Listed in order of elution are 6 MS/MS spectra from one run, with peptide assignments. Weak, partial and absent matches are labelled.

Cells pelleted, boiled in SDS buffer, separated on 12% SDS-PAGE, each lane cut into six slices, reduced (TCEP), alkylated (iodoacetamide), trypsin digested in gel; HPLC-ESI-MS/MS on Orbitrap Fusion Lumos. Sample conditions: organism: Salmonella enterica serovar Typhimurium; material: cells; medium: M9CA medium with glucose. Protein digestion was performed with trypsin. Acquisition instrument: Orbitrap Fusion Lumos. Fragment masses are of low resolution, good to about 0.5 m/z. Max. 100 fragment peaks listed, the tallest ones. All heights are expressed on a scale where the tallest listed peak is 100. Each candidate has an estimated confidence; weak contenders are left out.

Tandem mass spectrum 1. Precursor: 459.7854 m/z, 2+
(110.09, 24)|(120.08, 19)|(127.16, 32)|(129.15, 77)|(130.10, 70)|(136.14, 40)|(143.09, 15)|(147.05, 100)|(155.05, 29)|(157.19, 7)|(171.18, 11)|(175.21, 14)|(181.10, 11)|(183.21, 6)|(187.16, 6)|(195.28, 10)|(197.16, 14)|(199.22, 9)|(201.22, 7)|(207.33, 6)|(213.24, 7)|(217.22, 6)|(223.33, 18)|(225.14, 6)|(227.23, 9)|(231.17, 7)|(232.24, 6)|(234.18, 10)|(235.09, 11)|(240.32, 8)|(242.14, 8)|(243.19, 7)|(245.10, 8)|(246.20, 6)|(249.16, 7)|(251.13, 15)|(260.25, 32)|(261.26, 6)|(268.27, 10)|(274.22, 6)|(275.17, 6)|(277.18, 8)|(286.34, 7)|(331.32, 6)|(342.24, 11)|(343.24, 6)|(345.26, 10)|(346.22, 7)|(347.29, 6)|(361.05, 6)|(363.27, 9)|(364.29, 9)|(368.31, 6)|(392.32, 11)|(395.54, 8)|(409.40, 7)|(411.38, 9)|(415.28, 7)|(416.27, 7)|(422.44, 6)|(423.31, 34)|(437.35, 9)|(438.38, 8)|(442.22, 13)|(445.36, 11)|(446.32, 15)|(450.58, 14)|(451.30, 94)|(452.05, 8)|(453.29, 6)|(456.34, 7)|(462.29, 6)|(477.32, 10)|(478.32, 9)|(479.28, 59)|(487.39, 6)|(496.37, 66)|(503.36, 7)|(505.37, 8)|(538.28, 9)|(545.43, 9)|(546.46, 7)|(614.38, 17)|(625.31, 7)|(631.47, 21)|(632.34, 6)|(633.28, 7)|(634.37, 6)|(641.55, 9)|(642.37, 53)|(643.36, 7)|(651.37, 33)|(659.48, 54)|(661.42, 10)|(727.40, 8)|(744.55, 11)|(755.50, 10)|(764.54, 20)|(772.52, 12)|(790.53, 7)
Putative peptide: (+26.02)-KLLDYLK - weak, 45% / (+26.02)-KIIDYIK - weak, 45%
Leucine and isoleucine cannot be told apart here.
Interpreted peaks under the best match:
- y1 +K, 147.05
- y2 +L, 260.25
- y3 +Y, 423.31
- y4 +D, 538.28
- y5 +L, 651.37
- y6 +L, 764.54
- b1 +(+26.02)-K, 155.05
- b2 +L, 268.27
- b4 +LD, 496.37
- b5 +Y, 659.48
- b6 +L, 772.52
- y1-H2O, 129.15
- b2-NH3, 251.13
- b3-H2O, 363.27
- b5-NH3, 642.37
- b6-NH3, 755.50
- a1, 127.16
- a2, 240.32
- a5, 631.47
- a6, 744.55
- imm. Y, 136.14
- b5-NH3 M+1, 643.36

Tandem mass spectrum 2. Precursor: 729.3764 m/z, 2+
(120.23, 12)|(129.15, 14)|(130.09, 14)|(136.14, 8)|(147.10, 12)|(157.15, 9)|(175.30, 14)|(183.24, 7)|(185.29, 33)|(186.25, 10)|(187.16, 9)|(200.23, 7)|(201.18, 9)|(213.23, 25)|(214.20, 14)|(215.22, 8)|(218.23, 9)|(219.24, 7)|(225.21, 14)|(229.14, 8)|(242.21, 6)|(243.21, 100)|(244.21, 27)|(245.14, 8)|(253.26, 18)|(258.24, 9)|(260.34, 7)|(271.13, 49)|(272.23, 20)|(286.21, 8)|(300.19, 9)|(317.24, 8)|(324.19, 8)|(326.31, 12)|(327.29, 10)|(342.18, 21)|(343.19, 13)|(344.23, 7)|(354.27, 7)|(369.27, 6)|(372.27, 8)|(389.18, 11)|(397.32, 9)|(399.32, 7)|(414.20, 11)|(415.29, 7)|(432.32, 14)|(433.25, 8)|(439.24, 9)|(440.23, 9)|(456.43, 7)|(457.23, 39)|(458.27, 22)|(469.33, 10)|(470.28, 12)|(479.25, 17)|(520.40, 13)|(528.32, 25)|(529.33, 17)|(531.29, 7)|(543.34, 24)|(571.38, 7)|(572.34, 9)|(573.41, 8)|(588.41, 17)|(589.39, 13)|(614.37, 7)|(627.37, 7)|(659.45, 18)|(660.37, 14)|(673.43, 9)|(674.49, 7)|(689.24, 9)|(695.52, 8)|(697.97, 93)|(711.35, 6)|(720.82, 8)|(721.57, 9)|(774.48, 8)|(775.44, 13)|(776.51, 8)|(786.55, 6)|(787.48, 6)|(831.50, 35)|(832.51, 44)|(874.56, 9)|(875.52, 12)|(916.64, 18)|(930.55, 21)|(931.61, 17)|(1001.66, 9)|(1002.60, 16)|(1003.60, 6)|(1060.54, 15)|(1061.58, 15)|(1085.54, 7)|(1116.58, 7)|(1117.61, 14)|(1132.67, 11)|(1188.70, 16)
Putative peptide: (+42.01)-DIADAVTAAGVDVAK - moderate, 80%
Interpreted peaks:
- y1 +K, 147.10
- y2 +A, 218.23
- y3 +V, 317.24
- y4 +D, 432.32
- y5 +V, 531.29
- y6 +G, 588.41
- y7 +A, 659.45
- y9 +TA, 831.50
- y10 +V, 930.55
- y11 +A, 1001.66
- y12 +D, 1116.58
- b2 +(+42.01)-DI, 271.13
- b3 +A, 342.18
- b4 +D, 457.23
- b5 +A, 528.32
- b6 +V, 627.37
- y1-H2O, 129.15
- y2-H2O, 200.23
- y2-NH3, 201.18
- y3-NH3, 300.19
- y6-NH3, 571.38
- b3-H2O, 324.19
- b4-H2O, 439.24
- b7-NH3, 711.35
- a2, 243.21

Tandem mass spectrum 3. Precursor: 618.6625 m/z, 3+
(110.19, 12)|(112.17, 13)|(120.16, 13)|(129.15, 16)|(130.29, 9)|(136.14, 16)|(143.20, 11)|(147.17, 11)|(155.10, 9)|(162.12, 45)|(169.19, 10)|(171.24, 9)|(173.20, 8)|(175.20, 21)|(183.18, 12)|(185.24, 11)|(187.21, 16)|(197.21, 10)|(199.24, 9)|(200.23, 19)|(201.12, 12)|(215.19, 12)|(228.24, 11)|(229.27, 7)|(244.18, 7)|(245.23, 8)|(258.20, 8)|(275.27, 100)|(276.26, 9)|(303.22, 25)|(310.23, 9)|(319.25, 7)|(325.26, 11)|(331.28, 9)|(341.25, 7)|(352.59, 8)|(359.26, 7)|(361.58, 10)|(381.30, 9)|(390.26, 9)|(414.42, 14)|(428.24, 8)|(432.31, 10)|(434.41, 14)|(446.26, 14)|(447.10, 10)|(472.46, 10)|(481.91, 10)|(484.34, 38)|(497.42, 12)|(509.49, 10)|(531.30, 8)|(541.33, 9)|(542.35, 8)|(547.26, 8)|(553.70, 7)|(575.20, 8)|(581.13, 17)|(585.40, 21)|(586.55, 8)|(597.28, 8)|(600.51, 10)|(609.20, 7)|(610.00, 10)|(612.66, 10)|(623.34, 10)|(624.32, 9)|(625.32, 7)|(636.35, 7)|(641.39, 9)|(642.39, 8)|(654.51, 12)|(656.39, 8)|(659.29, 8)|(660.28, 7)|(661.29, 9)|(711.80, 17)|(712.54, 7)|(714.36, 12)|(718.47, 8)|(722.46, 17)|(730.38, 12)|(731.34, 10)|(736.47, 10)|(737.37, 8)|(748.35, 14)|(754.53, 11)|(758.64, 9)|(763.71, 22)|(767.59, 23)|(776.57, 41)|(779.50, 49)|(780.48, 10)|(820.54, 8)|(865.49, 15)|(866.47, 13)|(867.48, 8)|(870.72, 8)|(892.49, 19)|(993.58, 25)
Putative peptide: (+42.01)-IFEDNSLTIGHTPLVR - moderate, 80%
Interpreted peaks:
- y1 +R, 175.20
- y4 +PLV, 484.34
- y5 +T, 585.40
- y6 +H, 722.46
- y7 +G, 779.50
- y8 +I, 892.49
- y9 +T, 993.58
- y9^2+, 497.42
- y12^2+ +NSL, 654.51
- y14^2+ +ED, 776.57
- b2 +(+42.01)-IF, 303.22
- b3 +E, 432.31
- b4 +D, 547.26
- b5 +N, 661.29
- b6 +S, 748.35
- b8^2+ +LT, 481.91
- b6-H2O, 730.38
- a2, 275.27
- imm. H, 110.19
- imm. F, 120.16
- y5 M+1, 586.55
- y7 M+1, 780.48

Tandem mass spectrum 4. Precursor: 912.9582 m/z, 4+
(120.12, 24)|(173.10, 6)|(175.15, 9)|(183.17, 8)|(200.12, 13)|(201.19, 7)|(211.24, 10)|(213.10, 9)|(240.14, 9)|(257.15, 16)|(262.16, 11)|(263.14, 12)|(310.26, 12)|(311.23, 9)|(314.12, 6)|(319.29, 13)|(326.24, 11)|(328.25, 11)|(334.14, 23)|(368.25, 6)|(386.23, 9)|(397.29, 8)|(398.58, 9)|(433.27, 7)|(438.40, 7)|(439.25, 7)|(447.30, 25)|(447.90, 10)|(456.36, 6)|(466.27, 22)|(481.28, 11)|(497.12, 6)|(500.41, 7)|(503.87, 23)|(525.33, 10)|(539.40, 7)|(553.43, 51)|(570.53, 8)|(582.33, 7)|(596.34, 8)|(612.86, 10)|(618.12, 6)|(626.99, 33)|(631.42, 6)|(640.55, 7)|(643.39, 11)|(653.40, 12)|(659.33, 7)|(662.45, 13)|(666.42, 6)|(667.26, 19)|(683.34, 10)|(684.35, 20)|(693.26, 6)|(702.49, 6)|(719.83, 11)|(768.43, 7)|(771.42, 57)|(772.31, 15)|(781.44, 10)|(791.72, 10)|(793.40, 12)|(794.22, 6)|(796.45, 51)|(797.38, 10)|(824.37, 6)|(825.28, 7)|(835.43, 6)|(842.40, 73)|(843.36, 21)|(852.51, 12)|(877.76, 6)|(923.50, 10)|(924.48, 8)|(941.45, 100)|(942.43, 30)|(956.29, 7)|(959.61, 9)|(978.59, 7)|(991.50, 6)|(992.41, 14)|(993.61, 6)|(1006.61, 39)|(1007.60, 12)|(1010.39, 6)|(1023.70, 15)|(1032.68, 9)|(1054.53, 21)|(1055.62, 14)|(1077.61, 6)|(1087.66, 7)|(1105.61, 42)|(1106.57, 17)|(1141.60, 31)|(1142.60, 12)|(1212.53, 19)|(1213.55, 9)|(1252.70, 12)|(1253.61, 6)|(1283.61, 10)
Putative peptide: DNRPVTLPIVFADM(+15.99)PDLAQQQAASIVASW(+31.99)FGSR - strong, 90%
Mass error: -0.1 ppm
Bond coverage: 24 of 32
Interpreted peaks:
- y1 +R, 175.15
- y2 +S, 262.16
- y3 +G, 319.29
- y4 +F, 466.27
- y5 +W(+31.99), 684.35
- y6 +S, 771.42
- y7 +A, 842.40
- y8 +V, 941.45
- y9 +I, 1054.53
- y10 +S, 1141.60
- y11 +A, 1212.53
- y12 +A, 1283.61
- y19^2+, 1032.68
- b3 +DNR, 386.23
- b5 +PV, 582.33
- b6 +T, 683.34
- b7 +L, 796.45
- b8^2+ +P, 447.30
- b9 +I, 1006.61
- b9^2+, 503.87
- b10 +V, 1105.61
- b10^2+, 553.43
- b11 +F, 1252.70
- b11^2+, 626.99
- b12^2+ +A, 662.45
- b13^2+ +D, 719.83
- b14^2+ +M(+15.99), 793.40
- b18^2+, 991.50
- y5-NH3, 667.26
- y7-H2O, 824.37
- y8-H2O, 923.50
- y19-H2O^2+, 1023.70
- b2-NH3, 213.10
- b3-H2O, 368.25
- b10-H2O, 1087.66
- a7, 768.43
- a9, 978.59
- imm. F, 120.12
- y6 M+1, 772.31
- b7 M+1, 797.38
- y7 M+1, 843.36
- y8 M+1, 942.43
- b9 M+1, 1007.60
- b10 M+1, 1106.57
- y10 M+1, 1142.60
- y11 M+1, 1213.55
- b11 M+1, 1253.61

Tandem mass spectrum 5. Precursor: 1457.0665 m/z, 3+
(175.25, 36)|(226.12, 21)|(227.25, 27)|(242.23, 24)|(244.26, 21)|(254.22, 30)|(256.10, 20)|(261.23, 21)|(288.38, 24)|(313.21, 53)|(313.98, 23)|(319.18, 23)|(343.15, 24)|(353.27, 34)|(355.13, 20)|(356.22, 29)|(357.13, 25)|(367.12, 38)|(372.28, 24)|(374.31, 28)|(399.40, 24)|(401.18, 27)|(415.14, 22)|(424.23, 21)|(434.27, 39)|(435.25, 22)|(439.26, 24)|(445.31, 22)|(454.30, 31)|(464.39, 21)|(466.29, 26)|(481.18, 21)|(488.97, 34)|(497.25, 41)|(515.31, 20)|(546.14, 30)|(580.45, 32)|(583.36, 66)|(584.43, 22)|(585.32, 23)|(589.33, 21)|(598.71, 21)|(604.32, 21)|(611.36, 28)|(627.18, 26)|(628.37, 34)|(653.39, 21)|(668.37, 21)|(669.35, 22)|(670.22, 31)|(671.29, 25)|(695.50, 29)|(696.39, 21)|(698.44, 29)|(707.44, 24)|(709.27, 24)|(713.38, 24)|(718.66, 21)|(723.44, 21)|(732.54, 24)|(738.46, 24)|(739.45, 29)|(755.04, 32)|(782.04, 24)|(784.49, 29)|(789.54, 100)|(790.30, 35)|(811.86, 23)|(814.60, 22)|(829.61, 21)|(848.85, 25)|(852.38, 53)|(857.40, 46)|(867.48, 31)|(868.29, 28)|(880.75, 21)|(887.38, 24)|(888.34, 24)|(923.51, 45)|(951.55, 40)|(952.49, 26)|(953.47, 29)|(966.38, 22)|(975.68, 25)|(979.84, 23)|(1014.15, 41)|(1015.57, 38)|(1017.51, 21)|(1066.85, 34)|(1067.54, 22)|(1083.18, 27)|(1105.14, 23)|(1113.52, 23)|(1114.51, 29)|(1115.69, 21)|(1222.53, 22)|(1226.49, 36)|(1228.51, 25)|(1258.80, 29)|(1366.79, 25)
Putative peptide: RPLTDIVGVYNPHDPQLTDALAQVTDPVDIVFC(+57.02)C(+57.02)LGTTR picked at isotope +2 - very strong, 98%
Bond coverage: 16 of 38
Interpreted peaks:
- y1 +R, 175.25
- y4 +GTT, 434.27
- y6 +C(+57.02)L, 707.44
- y7 +C(+57.02), 867.48
- y8 +F, 1014.15
- y9 +V, 1113.52
- y19^2+, 1083.18
- b2 +RP, 254.22
- b3 +L, 367.12
- b5 +TD, 583.36
- b8 +IVG, 852.38
- b9 +V, 951.55
- b10 +Y, 1114.51
- b11 +N, 1228.51
- b14^2+ +PHD, 789.54
- b19^2+, 1066.85
- a2, 226.12
- y10 or y22^2+, 1226.49
- b5 M+1, 584.43
- b9 M+1, 952.49
- b10 M+1, 1115.69

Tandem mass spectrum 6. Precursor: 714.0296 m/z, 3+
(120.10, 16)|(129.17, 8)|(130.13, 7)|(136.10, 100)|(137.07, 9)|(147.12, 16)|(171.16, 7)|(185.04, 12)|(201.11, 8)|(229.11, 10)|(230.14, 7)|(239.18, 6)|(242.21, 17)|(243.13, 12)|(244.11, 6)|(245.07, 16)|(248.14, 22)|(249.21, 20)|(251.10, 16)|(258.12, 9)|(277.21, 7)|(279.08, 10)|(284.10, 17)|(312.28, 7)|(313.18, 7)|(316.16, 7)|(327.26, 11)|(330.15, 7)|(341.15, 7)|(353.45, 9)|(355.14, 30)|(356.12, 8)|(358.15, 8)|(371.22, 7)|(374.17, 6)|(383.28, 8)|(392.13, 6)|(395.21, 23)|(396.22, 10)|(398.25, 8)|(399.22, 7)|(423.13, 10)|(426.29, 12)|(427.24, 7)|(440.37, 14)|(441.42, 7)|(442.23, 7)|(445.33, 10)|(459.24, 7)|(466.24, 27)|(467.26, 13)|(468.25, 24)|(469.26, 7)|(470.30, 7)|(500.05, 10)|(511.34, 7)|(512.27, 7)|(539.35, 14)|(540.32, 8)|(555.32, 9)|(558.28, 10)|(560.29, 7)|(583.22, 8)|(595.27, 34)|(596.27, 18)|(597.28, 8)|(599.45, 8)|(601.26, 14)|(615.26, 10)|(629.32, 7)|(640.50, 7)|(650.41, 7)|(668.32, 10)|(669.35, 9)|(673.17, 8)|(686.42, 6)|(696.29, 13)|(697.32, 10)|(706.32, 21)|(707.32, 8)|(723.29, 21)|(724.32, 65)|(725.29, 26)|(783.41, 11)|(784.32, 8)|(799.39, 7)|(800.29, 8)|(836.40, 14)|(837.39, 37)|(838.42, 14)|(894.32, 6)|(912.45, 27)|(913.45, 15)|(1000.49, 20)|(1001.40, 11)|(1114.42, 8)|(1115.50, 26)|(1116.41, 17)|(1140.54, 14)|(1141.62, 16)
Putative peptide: LGLALAEDEIDYLQ(+0.98)EAFTK - strong, 90%
Mass error: +2.2 ppm
Bond coverage: 17 of 18
Interpreted peaks:
- y1 +K, 147.12
- y2 +T, 248.14
- y3 +F, 395.21
- y4 +A, 466.24
- y5 +E, 595.27
- y6 +Q(+0.98), 724.32
- y7 +L, 837.39
- y8 +Y, 1000.49
- y9 +D, 1115.50
- y9^2+, 558.28
- y10^2+ +I, 615.26
- b2 +LG, 171.16
- b3 +L, 284.10
- b4 +A, 355.14
- b5 +L, 468.25
- b6 +A, 539.35
- b7 +E, 668.32
- b8 +D, 783.41
- b9 +E, 912.45
- b11 +ID, 1140.54
- y6-H2O, 706.32
- b7-H2O, 650.41
- a4, 327.26
- a6, 511.34
- imm. F, 120.10
- imm. Y, 136.10
- b4 M+1, 356.12
- b5 M+1, 469.26
- y6 M+1, 725.29
- y7 M+1, 838.42
- b9 M+1, 913.45
- y8 M+1, 1001.40
- y9 M+1, 1116.41